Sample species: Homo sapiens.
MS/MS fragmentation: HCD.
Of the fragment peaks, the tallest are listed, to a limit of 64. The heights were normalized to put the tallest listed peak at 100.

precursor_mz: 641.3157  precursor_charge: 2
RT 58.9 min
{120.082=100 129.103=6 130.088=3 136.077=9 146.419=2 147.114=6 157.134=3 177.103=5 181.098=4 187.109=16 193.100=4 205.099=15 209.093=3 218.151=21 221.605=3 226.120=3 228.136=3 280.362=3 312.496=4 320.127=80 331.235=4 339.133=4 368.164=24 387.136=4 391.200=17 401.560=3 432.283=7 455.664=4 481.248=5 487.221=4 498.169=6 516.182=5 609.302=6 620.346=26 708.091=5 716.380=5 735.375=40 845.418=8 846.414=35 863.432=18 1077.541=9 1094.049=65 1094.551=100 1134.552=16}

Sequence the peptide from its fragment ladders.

Neutral precursor mass: 1280.617 Da, from m/z 641.3157 at charge 2+.

Here is the y series, read from the C-terminus and starting from water plus a proton (19.018):
y1 147.114: +128.096 = K
y2 218.151: +71.037 = A
y3 331.235: +113.084 = L/I
y4 432.283: +101.048 = T
y6 620.346: +188.063 = a gap that fits G + M, or S + T (order open)
y7 735.375: +115.029 = D
y8 863.432: +128.057 = Q
y10 1077.541: +214.109 = a gap that fits D + V (order open)
y11 1134.552: +57.011 = G
Gap between the last y ion and the whole peptide (MH+): 147.07 = F

Stepping through the b ions from the N-terminus, beginning from a proton (1.007):
b2 205.099: +204.092 = a gap that fits F + G (order open)
b3 320.127: +115.028 = D

Joining the ladders at b 320.127 and y 863.432: 99.07 = V

Reading, N- to C-terminus: FGDVQD(188.063 Da)TLAK (unresolved stretches are given as masses). I and L are not distinguished.

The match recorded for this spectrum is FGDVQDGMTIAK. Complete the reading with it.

188.063 Da is GM, whose residues add up to 188.062.
Its calculated mass is 1280.607 Da, and the precursor gives 1280.617.

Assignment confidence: very strong, 99%
Assigned peaks:
m/z 120.082: imm. F
m/z 129.103: y1-18
m/z 130.088: y1-17
m/z 147.114: y1
m/z 177.103: a2
m/z 205.099: b2
m/z 218.151: y2
m/z 228.136: internal VQ
m/z 320.127: b3
m/z 331.235: y3
m/z 432.283: y4
m/z 620.346: y6
m/z 735.375: y7
m/z 845.418: y8-18
m/z 846.414: y8-17
m/z 863.432: y8
m/z 1077.541: y10
m/z 1134.552: y11